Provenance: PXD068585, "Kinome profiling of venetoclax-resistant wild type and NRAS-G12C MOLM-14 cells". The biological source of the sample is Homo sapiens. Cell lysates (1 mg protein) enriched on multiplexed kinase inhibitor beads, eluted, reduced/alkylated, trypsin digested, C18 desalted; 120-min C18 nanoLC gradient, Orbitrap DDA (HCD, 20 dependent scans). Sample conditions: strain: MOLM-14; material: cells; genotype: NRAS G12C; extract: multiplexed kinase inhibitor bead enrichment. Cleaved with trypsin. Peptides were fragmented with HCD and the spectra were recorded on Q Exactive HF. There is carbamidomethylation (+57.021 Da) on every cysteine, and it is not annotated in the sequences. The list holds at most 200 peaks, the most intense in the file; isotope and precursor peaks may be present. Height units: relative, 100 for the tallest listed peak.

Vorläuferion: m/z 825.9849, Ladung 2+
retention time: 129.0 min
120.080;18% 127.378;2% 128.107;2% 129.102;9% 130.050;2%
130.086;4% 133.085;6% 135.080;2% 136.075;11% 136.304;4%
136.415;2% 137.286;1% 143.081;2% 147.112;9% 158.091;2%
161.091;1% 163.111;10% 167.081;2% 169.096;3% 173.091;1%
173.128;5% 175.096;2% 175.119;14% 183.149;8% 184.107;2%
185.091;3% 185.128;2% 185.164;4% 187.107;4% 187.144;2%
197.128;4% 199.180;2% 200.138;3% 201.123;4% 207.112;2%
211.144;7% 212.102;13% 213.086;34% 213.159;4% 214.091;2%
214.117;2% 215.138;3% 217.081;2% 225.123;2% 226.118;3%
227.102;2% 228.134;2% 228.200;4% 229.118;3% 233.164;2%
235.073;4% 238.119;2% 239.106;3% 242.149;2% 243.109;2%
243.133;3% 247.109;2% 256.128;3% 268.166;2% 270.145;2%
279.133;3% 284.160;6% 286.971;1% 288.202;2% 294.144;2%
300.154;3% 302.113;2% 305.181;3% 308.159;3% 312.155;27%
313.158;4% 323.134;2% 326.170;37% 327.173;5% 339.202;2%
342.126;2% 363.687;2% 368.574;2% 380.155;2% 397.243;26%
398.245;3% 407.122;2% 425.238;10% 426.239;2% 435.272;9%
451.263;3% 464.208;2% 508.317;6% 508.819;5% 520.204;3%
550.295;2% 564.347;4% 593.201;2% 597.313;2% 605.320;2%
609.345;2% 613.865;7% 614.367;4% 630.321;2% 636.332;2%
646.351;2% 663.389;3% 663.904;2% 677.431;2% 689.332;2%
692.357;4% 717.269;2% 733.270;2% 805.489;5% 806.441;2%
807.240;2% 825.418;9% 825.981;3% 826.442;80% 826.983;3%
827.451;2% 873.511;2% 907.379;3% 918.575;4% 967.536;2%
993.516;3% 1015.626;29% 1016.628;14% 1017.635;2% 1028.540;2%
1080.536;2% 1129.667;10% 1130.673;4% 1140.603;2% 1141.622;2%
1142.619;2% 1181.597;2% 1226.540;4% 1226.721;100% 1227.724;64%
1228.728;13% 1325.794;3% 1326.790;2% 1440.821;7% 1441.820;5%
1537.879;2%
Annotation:
- y(1), 175.119
- y(2), 288.202
- y(3), 451.263
- y(4), 564.347
- y(5), 677.431
- y(6), 805.489
- y(7), 918.575
- y(8), 1015.626
- y(8) 2+, 508.317
- y(9), 1129.667
- y(10), 1226.721
- y(10) 2+, 613.865
- y(11), 1325.794
- y(12), 1440.821
- y(13), 1537.879
- b(2), 211.144
- b(3), 326.170
- b(4), 425.238
- b(6), 636.332
- y(1)-NH3, 158.091
- b(3)-H2O, 308.159
- a(2), 183.149
- a(4), 397.243
- prec 2+, 825.981
- PN-CO internal, 184.107
- PD-CO internal, 185.091
- VP internal, 197.128
- PN internal, 212.102
- PD internal, 213.086
- LQ internal, 242.149
- PDV internal, 312.155
- PLQ internal, 339.202
- PNPLQ internal, 550.295
- Imm-Y, 136.075
- PD internal isotope, 214.091
- PDV internal isotope, 313.158
- b(3) isotope, 327.173
- a(4) isotope, 398.245
- b(4) isotope, 426.239
- y(8) 2+ isotope, 508.819
- y(10) 2+ isotope, 614.367
- y(8) isotope, 1016.628
- y(8) 2nd isotope, 1017.635
- y(9) isotope, 1130.673
- y(10) isotope, 1227.724
- y(10) 2nd isotope, 1228.728
- y(11) isotope, 1326.790
- y(12) isotope, 1441.820
Candidate: LPDVPNPLQILYIR
Match probability: 99%
Formula: C78H127N19O20
Calculated mass: 1649.9505 Da
Mass error: +2.9 ppm
Bond coverage: 13 of 13
Protein: FAD synthase (FLAD1, Q8NFF5)
Precursor neutral mass: 1649.955 Da
Stretches of unproven order: none